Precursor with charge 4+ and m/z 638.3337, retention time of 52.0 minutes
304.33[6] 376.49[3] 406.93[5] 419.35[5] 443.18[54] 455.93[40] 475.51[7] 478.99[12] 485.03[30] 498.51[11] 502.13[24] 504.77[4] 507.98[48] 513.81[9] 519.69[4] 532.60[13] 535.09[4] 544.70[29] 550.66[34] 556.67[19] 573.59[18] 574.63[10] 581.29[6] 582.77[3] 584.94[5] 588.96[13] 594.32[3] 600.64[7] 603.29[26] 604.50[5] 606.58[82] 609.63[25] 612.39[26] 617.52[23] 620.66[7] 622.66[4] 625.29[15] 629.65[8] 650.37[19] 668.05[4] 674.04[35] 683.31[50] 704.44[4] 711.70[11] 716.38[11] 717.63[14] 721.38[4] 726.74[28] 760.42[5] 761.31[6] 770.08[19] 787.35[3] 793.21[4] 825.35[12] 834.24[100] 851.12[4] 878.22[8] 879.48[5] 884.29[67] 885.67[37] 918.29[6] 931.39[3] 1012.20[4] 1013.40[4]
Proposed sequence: (tmt)-K(tmt)TDDVEAM(ox)SSQPALALDER, probability 99%
Formula: C101[13C]8H182N26[15N]2O39S | Monoisotopic mass: 2549.3049 Da | Precursor mass error: +0.3 ppm | Explained intensity: 35% | Backbone bonds with an ion: 10 of 18 | Source protein: Microtubule-associated protein 1B (MAP1B, P46821) | Protein positions: 1477-1495 | Species: Homo sapiens | Observed mass: 2549.306 Da | Residues whose order the peaks leave open: K1-A7, A15-L16, E18-R19
What each peak is: y2+ 304.33 | y3+ 419.35 | y5+ 603.29 | y6+ 716.38 | y7+ 787.35 | y8+ 884.29 | y10++ 550.66 | b7++ 609.63 | b8++ 683.31 | b9++ 726.74 | b10++ 770.08 | b11++ 834.24 | b9-H2O++ 717.63

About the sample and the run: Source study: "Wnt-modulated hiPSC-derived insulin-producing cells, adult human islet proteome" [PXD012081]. The sample comes from Homo sapiens. The enzyme used for digestion was trypsin. Instrument: Orbitrap Fusion (fragmentation by CID). Low-resolution MS/MS; allow 0.5 m/z on fragment masses.